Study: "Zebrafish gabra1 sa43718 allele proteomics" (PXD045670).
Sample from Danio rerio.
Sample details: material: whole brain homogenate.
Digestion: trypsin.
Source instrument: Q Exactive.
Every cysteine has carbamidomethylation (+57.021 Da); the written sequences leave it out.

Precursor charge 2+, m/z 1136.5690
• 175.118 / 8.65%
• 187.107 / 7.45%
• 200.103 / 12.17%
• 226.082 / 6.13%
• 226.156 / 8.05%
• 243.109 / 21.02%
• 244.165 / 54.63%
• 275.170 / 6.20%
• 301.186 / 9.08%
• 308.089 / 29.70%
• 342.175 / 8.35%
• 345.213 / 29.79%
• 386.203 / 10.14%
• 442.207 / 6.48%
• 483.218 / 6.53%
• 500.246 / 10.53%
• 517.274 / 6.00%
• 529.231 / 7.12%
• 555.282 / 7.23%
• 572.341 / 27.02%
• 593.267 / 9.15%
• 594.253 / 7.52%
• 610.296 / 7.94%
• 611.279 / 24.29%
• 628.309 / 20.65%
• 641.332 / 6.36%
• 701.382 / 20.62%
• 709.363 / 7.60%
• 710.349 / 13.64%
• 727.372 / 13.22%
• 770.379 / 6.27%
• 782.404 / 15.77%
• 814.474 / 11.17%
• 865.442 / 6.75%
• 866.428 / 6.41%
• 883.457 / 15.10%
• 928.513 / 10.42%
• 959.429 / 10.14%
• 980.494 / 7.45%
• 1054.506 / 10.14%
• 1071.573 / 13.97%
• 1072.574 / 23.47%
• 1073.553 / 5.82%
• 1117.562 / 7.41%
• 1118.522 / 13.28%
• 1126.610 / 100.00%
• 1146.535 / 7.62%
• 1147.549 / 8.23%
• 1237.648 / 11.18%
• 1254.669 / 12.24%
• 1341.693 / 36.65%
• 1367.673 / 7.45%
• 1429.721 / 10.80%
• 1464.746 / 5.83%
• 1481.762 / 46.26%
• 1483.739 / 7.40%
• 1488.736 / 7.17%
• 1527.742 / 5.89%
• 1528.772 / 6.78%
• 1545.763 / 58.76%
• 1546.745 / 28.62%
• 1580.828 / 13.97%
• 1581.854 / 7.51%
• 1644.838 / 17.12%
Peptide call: VSAQNQVGM[+15.9949]SQPTNLEGAVTPK [0.99]
Molecular formula: C94H158N28O35S
Calculated monoisotopic mass: 2271.1165 Da
Precursor mass error: +3.1 ppm
Share of listed intensity explained: 66%
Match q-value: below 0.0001
Protein match: Titin isoform X1 (ttn.1, A0AC58GHJ4)
Species: Danio rerio
Observed mass: 2271.123 Da
Order not fixed by the main ion series: V1-S2, A3-Q4, P12-T13, G17-V19, P21-K22
Ions assigned: b2+ at 187.107, internal AQ at 200.103, y2-H2O+ at 226.156, internal QN at 243.109, y2+ at 244.165, internal NQV at 342.175, y3+ at 345.213, b4+ at 386.203, internal AQNQ at 442.207, b5-NH3+ at 483.218, b5+ at 500.246, y6+ at 572.341, b6-H2O+ at 610.296, b6-NH3+ at 611.279, b6+ at 628.309, y7+ at 701.382, b7-H2O+ at 709.363, b7-NH3+ at 710.349, b7+ at 727.372, y8+ at 814.474, y9+ at 928.513, y11+ at 1126.610, y12-NH3+ at 1237.648, y12+ at 1254.669, y13+ at 1341.693, y15-CH4SO+ at 1481.762, y14+ at 1488.736, y15-H2O+ at 1527.742, y15+ at 1545.763, y16-CH4SO+ at 1580.828, y16+ at 1644.838